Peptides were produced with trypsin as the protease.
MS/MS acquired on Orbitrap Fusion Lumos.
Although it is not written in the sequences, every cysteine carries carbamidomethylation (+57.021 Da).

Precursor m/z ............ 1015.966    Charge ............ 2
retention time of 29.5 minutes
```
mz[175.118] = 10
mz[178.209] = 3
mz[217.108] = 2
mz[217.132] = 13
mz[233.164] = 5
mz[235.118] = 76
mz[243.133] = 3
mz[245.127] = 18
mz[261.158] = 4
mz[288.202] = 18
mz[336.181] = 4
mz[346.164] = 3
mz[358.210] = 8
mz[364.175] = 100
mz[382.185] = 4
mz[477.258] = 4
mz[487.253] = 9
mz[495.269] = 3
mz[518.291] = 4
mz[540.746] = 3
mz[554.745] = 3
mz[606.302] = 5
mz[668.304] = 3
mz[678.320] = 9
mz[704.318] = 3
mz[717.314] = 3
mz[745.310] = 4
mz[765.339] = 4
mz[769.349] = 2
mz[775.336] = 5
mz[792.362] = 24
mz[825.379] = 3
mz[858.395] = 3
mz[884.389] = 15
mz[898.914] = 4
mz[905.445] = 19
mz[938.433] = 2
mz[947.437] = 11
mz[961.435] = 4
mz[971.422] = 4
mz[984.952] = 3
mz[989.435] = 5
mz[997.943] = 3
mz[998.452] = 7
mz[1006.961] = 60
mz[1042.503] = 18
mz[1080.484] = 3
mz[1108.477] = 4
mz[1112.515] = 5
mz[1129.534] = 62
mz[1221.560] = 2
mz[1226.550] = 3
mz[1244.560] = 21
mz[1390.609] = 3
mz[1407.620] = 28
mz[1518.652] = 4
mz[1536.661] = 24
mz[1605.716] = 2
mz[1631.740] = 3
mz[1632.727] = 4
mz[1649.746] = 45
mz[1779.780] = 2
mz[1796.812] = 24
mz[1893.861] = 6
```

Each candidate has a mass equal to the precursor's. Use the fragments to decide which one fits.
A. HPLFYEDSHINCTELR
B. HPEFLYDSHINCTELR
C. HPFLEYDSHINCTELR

Answer: C
b and y ion matches: 17 for A, 17 for B and 22 for C.

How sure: 0.99
Peak identities:
* 175.118 = y1
* 288.202 = y2
* 518.291 = y4
* 678.320 = y5
* 792.362 = y6
* 905.445 = y7
* 1042.503 = y8
* 1129.534 = y9
* 1244.560 = y10
* 1407.620 = y11
* 704.318 = y11^2
* 1536.661 = y12
* 1649.746 = y13
* 825.379 = y13^2
* 1796.812 = y14
* 898.914 = y14^2
* 1893.861 = y15
* 947.437 = y15^2
* 235.118 = b2
* 382.185 = b3
* 495.269 = b4
* 989.435 = b8
* 775.336 = y6-NH3
* 1112.515 = y9-NH3
* 1226.550 = y10-H2O
* 1390.609 = y11-NH3
* 1518.652 = y12-H2O
* 1631.740 = y13-H2O
* 1632.727 = y13-NH3
* 1779.780 = y14-NH3
* 938.433 = y15-H2O^2
* 217.108 = b2-H2O
* 364.175 = b3-H2O
* 477.258 = b4-H2O
* 606.302 = b5-H2O
* 884.389 = b7-H2O
* 971.422 = b8-H2O
* 1108.477 = b9-H2O
* 554.745 = b9-H2O^2
* 1221.560 = b10-H2O
* 668.304 = b11-H2O^2
* 961.435 = a8
* 1006.961 = precursor-H2O^2
* 217.132 = PF-CO internal
* 233.164 = FL-CO internal
* 243.133 = LE internal
* 245.127 = PF internal
* 261.158 = FL internal
* 358.210 = PFL internal
* 487.253 = PFLE internal
* 765.339 = PFLEYD internal